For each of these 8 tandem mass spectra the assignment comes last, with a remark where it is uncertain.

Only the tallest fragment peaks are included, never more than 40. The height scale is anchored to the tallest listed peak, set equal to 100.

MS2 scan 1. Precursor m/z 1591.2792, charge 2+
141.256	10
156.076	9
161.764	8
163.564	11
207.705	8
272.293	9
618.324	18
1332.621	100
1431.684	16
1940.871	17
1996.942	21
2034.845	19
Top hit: FQSAAIGALQEASEAYLVGLFEDTNLCAIH, 60%; or none of these, 40%
Explained peaks: 1332.621 = y12, 618.324 = b6, 1431.684 = y13, 156.076 = y1

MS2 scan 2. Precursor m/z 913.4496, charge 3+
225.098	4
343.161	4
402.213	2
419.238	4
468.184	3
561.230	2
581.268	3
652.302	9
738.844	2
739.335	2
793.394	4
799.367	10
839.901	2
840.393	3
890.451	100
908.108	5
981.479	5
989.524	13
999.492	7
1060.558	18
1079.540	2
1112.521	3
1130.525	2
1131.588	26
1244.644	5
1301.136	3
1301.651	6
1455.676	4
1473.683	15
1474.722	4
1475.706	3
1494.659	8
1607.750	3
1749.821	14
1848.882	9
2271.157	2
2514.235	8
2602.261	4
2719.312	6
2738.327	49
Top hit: HSQDLAFLSMLNDIAAVPATAMPFR + a sodium ion in place of a proton (+21.982 Da) (site open), 90%
Protein match: Fatty acid synthase (FASN, P49327)
Explained peaks: 890.451 = y8, 2738.327 = p, 1131.588 = y11, 1060.558 = y10, 1749.821 = b16, 989.524 = y9, 799.367 = b7, 652.302 = b6, 1848.882 = b17, 1494.659 = b13, 2514.235 = y23, 999.492 = b9, 981.479 = b9-H2O, 793.394 = y7, 225.098 = b2, 419.238 = y3, 1607.750 = b14, 1112.521 = b10-H2O, 581.268 = b5, 468.184 = b4, 1301.136 = y24++, 1130.525 = b10, 402.213 = y3-NH3, 839.901 = b15++, 2271.157 = y21, 1079.540 = y20++

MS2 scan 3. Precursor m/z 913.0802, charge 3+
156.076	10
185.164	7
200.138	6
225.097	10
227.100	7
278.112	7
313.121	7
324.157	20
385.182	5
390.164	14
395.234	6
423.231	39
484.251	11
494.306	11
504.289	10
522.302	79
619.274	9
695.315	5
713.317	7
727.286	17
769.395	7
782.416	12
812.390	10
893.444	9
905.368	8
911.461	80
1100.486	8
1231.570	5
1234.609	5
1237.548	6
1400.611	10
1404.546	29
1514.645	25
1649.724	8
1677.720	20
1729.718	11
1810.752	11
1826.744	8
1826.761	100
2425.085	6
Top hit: HSVVVPYEPPEVGSDCTTIHYNYM, 90%
Precursor error: -0.4 ppm
Protein match: Cellular tumor antigen p53 (TP53, P04637)
Explained peaks: 1826.761 = y16, 911.461 = b8, 522.302 = b5, 423.231 = b4, 1404.546 = y12, 324.157 = int. EPP, 727.286 = y5, 390.164 = int. PYE, 782.416 = b7, 1729.718 = y15, 494.306 = a5, 225.097 = b2, 504.289 = b5-H2O, 893.444 = b8-H2O, 905.368 = y16-NH3++, 227.100 = int. EP, 278.112 = int. YN, 313.121 = y2, 2425.085 = b22, 1234.609 = b11

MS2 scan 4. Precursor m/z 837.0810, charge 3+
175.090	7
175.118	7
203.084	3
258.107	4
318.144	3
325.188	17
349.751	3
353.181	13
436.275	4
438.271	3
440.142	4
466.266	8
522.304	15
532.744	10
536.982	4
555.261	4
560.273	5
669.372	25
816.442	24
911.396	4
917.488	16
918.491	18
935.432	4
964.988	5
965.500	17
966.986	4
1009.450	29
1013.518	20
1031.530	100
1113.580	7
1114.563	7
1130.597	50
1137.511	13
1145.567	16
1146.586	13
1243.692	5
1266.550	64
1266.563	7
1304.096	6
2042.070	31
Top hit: AMAQQHEGGVQELVNTFFSFLR, 99%
Precursor error: -0.3 ppm
Protein match: Nuclear migration protein nudC (NUDC, Q9Y266)
Explained peaks: 1031.530 = y8, 1266.550 = b12, 1130.597 = y9, 1009.450 = b10, 669.372 = y5, 816.442 = y6, 1013.518 = y8-H2O, 918.491 = y7 13C, 917.488 = y7, 1145.567 = y20-NH3++, 522.304 = y4, 1137.511 = b11, 175.118 = y1, 1113.580 = y9-NH3, 175.090 = a2, 1243.692 = y10, 258.107 = int. QE, 203.084 = b2

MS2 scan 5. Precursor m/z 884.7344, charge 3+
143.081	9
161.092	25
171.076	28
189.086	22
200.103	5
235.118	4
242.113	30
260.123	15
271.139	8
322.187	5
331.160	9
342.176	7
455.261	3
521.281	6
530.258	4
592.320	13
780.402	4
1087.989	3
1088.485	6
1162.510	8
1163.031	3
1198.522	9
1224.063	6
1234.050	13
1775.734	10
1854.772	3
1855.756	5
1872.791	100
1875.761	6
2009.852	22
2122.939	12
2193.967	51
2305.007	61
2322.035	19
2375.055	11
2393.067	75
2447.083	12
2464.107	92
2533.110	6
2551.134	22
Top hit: TSAAQAIHPGCGFLS(-18.01)ENM(+15.99)EFAELCK, 10%; or TSAAQAIHPGCGFLSE(-18.01)NM(+15.99)EFAELCK, 10%; or TSAAQAIHPGCGFLSENM(+15.99)E(-18.01)FAELCK, 10%; or TSAAQAIHPGCGFLSENM(+15.99)EFAE(-18.01)LCK, 10%; or none of these, 60%
Explained peaks (top candidate): 1872.791 = y17, 2464.107 = y23, 2393.067 = y22, 2305.007 = y21-NH3, 2193.967 = y20, 242.113 = b3-H2O, 171.076 = b2-H2O, 161.092 = a2, 2551.134 = y24, 189.086 = b2, 2009.852 = y18, 2322.035 = y21, 260.123 = b3, 2447.083 = y23-NH3, 2122.939 = y19, 2375.055 = y22-H2O, 1775.734 = y16, 143.081 = int. AA, 331.160 = b4, 271.139 = int. AAQ, 342.176 = int. AAQA, 2533.110 = y24-H2O, 1088.485 = y20-H2O++, 200.103 = int. AQ, 322.187 = int. AIH, 1855.756 = y17-NH3, 780.402 = b8, 235.118 = int. HP, 530.258 = b6, 1854.772 = y17-H2O

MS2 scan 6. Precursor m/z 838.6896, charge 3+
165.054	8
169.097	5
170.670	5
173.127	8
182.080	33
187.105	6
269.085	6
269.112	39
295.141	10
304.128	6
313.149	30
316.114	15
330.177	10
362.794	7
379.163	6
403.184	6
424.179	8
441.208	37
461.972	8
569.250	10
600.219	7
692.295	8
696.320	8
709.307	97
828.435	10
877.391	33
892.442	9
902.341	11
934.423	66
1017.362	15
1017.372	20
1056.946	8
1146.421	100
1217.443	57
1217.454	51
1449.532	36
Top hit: NSMHVDM(+15.99)ADEAYSIGPAPSQQSY, 80%; or NSM(+15.99)HVDMADEAYSIGPAPSQQSY, 10%
Protein match: Methylcrotonoyl-CoA carboxylase subunit alpha, mitochondrial (MCCC1, Q96RQ3)
Explained peaks (top candidate): 1146.421 = b10, 709.307 = y6, 934.423 = y9, 1217.454 = b11, 269.112 = y2, 441.208 = int. PSQQ, 1449.532 = b13-H2O, 877.391 = y8, 182.080 = y1, 313.149 = int. PSQ, 1017.372 = b9, 316.114 = int. ADE, 902.341 = b8, 295.141 = int. PSQ-H2O, 569.250 = b5, 692.295 = y6-NH3, 600.219 = b11-H2O++, 379.163 = y3-H2O, 169.097 = int. PA

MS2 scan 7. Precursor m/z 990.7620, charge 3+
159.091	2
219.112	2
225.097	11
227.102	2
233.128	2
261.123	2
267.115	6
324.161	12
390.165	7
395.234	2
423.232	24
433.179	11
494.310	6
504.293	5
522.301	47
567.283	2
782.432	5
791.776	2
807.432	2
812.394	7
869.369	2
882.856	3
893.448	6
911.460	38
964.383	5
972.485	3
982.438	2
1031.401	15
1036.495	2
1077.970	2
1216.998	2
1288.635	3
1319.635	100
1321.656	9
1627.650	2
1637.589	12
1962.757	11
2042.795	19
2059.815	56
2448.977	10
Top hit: HSVVVPYEPPEVGSDCTTIHYNYM(+15.99)CN, 90%
Precursor error: -1.0 ppm
Protein match: Cellular tumor antigen p53 (TP53, P04637)
Explained peaks: 2059.815 = y18, 522.301 = b5, 911.460 = b8, 423.232 = b4, 2042.795 = y18-NH3, 1637.589 = y14, 324.161 = b3, 225.097 = b2, 1962.757 = y17, 2448.977 = y21, 390.165 = int. PYE, 893.448 = b8-H2O, 494.310 = a5, 504.293 = b5-H2O, 227.102 = int. EP, 233.128 = int. PY-CO, 261.123 = int. PY

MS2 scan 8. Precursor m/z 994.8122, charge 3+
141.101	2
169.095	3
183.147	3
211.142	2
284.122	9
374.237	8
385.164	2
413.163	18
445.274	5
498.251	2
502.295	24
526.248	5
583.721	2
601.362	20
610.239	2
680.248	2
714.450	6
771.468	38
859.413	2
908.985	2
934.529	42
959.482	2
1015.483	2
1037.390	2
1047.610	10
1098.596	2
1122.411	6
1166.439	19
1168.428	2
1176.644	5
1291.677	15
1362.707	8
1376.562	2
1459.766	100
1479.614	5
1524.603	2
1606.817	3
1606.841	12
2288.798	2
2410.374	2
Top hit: LDVTIEPSEEPLFPADELYGIVGANLK + an iron(III) ion in place of three protons (+52.911 Da) (site open), 90%
Protein match: Methylcrotonoyl-CoA carboxylase beta chain, mitochondrial (MCCC2, Q9HCC0)
Explained peaks: 1459.766 = y14, 934.529 = y9, 771.468 = y8, 502.295 = y5, 601.362 = y6, 1166.439 = b10, 413.163 = int. PADE, 1291.677 = y12, 1606.841 = y15, 1047.610 = y10, 284.122 = int. PAD, 1362.707 = y13, 374.237 = y3, 714.450 = y7, 526.248 = int. PADEL, 445.274 = y4, 1176.644 = y11, 183.147 = int. PL-CO, 169.095 = int. PA, 1376.562 = b12, 211.142 = int. PL, 1037.390 = b9, 908.985 = y17++, 141.101 = int. PA-CO

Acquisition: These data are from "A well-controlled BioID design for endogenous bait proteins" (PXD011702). Species: Homo sapiens. Enzyme: trypsin. Recorded on Q Exactive. These are deconvoluted peaks, so an ion of higher charge, the precursor included, can appear at its 1+ m/z.